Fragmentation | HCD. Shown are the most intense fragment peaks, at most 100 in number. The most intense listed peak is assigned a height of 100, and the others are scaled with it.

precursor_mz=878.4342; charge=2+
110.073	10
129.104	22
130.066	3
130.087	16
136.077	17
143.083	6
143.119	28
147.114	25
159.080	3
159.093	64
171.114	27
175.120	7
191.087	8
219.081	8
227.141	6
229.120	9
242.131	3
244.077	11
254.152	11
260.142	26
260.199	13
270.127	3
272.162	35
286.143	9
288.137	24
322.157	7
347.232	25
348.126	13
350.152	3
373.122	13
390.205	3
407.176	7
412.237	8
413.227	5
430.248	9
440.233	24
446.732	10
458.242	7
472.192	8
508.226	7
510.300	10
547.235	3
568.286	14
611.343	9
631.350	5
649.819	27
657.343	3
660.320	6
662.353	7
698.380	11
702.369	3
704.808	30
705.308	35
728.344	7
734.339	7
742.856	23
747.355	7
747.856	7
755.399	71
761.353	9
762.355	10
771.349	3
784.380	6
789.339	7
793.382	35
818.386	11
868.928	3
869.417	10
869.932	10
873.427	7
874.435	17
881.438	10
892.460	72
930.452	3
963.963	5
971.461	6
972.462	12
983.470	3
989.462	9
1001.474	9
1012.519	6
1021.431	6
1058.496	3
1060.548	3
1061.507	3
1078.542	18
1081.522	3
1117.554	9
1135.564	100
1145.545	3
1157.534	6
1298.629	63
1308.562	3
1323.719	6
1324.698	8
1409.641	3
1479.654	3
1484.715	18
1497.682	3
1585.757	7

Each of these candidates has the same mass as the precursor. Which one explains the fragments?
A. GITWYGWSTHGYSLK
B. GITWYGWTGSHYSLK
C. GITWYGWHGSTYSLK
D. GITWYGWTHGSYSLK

It is C, GITWYGWHGSTYSLK. Matched b and y ions per candidate: 20 for A, 20 for B, 24 for C and 20 for D.

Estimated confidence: confident, 99%
Fragment assignments: 147.114 = y_1, 260.199 = y_2, 347.232 = y_3, 510.300 = y_4, 611.343 = y_5, 698.380 = y_6, 755.399 = y_7, 892.460 = y_8, 446.732 = y_8++, 1078.542 = y_9, 1135.564 = y_10, 568.286 = y_10++, 1298.629 = y_11, 649.819 = y_11++, 1484.715 = y_12, 742.856 = y_12++, 1585.757 = y_13, 793.382 = y_13++, 171.114 = b_2, 272.162 = b_3, 458.242 = b_4, 1001.474 = b_8, 1058.496 = b_9, 1409.641 = b_12, 129.104 = y_1-H2O, 130.087 = y_1-NH3, 1061.507 = y_9-NH3, 1117.554 = y_10-H2O, 734.339 = y_12-NH3++, 784.380 = y_13-H2O++, 254.152 = b_3-H2O, 440.233 = b_4-H2O, 660.320 = b_6-H2O, 983.470 = b_8-H2O, 143.119 = a_2, 430.248 = a_4, 260.142 = internal TW-CO, 270.127 = internal TW-H2O, 288.137 = internal TW, 322.157 = internal WY-CO, 350.152 = internal WY, 407.176 = internal WYG, 508.226 = internal TWYG, 110.073 = imm. H, 136.077 = imm. Y, 159.093 = imm. W